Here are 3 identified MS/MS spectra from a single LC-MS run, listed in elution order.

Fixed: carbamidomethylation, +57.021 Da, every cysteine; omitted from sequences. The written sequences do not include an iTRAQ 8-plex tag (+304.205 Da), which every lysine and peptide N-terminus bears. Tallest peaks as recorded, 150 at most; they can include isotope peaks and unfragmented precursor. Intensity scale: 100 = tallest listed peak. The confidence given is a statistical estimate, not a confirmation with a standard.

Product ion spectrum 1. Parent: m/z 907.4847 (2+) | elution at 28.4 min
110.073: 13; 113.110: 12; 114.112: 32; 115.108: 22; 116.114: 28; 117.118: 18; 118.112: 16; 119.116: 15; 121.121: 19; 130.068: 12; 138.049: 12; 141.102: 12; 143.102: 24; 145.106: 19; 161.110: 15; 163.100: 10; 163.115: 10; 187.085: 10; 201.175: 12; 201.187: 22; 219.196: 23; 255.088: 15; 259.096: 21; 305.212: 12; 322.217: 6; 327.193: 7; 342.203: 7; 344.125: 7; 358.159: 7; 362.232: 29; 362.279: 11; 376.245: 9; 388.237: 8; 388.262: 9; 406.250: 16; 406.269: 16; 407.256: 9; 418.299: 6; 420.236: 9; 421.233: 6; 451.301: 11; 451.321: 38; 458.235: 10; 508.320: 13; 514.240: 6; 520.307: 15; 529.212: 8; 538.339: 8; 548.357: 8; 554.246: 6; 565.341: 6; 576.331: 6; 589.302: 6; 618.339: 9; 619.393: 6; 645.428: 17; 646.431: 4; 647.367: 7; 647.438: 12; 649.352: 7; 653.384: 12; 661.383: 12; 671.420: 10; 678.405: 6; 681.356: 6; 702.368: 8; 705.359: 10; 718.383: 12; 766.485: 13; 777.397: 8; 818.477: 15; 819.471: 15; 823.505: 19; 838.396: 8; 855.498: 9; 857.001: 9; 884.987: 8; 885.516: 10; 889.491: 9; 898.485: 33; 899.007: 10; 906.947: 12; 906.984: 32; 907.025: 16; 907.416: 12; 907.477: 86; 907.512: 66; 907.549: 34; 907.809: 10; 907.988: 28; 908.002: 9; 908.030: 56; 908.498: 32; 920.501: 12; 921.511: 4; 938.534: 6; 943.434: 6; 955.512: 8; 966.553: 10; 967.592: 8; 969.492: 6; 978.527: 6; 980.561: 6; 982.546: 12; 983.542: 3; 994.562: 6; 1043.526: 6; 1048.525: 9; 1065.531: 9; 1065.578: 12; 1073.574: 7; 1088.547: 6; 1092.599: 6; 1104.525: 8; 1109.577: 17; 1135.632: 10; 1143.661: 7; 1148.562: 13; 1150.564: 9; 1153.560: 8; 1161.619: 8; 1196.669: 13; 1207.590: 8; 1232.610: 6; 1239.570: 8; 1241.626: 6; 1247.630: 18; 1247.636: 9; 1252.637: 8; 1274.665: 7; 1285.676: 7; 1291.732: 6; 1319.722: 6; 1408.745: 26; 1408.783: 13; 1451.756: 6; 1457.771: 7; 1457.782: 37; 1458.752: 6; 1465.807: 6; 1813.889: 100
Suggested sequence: TPDMVAEIAMK
Probability correct: 0.99
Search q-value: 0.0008
Peak labels: y1 451.32, y3 653.38, y4 766.49, y6 966.55, y8 1196.67, y10 1408.75, b1 406.27, b3 618.34, b7 1048.53, b8 1161.62, b9 1232.61, y2-NH3 565.34, y9-H2O^2 647.37, p-H2O^2 898.49, p-NH3^2 899.01, p^2 907.51, cleaved tag 305.21, tag reporter 113.11, tag reporter 114.11, tag reporter 115.11, tag reporter 116.11, tag reporter 117.12, tag reporter 118.11, tag reporter 119.12, tag reporter 121.12

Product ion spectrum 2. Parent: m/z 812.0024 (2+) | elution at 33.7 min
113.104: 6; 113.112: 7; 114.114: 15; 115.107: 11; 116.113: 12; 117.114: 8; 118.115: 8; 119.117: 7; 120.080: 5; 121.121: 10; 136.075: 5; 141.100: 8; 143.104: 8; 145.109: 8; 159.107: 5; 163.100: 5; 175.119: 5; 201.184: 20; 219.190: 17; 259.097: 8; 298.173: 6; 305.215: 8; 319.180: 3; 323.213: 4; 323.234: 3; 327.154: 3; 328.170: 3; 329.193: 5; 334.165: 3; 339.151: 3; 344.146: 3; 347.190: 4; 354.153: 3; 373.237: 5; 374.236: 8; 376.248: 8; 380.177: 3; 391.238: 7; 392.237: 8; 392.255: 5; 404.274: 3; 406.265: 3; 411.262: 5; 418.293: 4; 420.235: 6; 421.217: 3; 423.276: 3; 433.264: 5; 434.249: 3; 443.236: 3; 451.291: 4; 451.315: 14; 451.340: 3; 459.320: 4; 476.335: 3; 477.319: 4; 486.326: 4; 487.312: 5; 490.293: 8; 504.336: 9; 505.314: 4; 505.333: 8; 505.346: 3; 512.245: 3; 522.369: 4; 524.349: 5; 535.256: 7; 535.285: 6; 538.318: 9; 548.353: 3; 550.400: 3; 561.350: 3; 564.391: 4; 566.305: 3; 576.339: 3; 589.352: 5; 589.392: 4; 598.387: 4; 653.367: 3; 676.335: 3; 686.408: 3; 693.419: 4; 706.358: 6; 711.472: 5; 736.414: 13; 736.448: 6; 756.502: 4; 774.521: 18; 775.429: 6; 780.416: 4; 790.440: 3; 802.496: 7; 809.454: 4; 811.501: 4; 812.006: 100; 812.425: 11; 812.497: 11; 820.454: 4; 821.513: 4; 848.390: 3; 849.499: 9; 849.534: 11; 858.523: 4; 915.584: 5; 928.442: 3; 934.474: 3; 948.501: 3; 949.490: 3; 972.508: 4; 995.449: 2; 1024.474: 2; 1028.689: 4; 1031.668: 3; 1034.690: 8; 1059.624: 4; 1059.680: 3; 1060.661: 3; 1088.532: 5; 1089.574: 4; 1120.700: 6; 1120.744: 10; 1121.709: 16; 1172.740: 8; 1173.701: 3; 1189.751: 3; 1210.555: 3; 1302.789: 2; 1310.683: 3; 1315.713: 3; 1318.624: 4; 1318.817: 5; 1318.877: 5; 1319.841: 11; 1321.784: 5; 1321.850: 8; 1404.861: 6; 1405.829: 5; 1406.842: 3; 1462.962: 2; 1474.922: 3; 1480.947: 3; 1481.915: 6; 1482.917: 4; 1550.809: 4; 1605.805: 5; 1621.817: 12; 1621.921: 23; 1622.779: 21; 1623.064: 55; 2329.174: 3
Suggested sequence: AGGVFLPIIK
Probability correct: 0.90
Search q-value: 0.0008
Peak labels: y1 451.32, y2 564.39, y4 774.52, y6 1034.69, b1 376.25, b2 433.26, b3 490.29, b4 589.35, b5 736.41, b6 849.50, b8 1059.62, b9 1172.74, y8-NH3 1173.70, a4 561.35, a6 821.51, p^2 812.01, tag reporter 113.10, tag reporter 113.11, tag reporter 114.11, tag reporter 115.11, tag reporter 116.11, tag reporter 117.11, tag reporter 118.12, tag reporter 119.12, tag reporter 121.12, p^2+i 812.50

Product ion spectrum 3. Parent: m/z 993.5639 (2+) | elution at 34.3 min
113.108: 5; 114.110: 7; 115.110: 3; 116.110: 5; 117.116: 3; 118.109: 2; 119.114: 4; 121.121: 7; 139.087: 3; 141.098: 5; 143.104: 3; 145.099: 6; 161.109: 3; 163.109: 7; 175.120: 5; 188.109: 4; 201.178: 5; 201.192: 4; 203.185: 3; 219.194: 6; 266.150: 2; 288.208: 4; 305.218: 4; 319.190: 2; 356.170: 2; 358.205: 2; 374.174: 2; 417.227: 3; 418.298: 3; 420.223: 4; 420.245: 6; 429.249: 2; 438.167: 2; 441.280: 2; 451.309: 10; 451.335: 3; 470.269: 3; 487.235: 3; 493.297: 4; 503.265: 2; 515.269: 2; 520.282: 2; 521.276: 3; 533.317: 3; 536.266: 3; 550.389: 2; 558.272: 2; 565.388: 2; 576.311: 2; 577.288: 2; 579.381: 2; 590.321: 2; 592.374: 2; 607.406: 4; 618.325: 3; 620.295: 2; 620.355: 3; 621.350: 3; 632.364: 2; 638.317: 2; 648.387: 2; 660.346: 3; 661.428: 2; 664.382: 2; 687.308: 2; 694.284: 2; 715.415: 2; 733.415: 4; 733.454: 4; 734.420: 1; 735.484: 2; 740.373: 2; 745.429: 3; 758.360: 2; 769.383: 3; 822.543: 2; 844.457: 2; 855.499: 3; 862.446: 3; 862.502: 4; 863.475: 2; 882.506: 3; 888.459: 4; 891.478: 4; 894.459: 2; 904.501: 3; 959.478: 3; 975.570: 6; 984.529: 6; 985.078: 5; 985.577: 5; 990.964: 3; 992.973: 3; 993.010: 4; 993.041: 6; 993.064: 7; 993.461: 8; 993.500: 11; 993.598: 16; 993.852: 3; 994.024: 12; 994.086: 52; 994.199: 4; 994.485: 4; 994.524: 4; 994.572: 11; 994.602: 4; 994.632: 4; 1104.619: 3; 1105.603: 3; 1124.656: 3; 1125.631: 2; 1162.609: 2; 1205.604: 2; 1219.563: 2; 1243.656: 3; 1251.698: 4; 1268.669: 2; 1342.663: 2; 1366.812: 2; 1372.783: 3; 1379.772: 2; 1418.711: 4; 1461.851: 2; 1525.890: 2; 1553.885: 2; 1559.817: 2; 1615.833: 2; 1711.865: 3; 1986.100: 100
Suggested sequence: DTVLELEFQGVK
Probability correct: 0.99
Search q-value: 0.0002
Peak labels: y1 451.31, y2 550.39, y3 607.41, y4 735.48, y5 882.51, y7 1124.66, y9 1366.81, y10^2 733.42, b1 420.25, b2 521.28, b3 620.36, b4 733.45, b5 862.50, b6 975.57, b7 1104.62, b8 1251.70, b9 1379.77, b2-H2O 503.27, b4-H2O 715.42, b5-H2O 844.46, b10-H2O 1418.71, a2 493.30, a3 592.37, p-H2O^2 984.53, p-NH3^2 985.08, cleaved tag 305.22, tag reporter 113.11, tag reporter 114.11, tag reporter 115.11, tag reporter 116.11, tag reporter 117.12, tag reporter 118.11, tag reporter 119.11, tag reporter 121.12, p-NH3^2+i 985.58

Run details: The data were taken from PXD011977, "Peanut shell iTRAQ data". The sample comes from Arachis hypogaea. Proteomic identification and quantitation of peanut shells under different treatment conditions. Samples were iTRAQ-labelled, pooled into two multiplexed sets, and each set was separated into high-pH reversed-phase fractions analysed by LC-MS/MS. Recorded for this sample: run type: fraction series; material: shell; extract: high-pH reversed-phase peptide fraction; itraq channels: mixed treatment conditions. The protease used was trypsin. Analysis was carried out on TripleTOF 5600.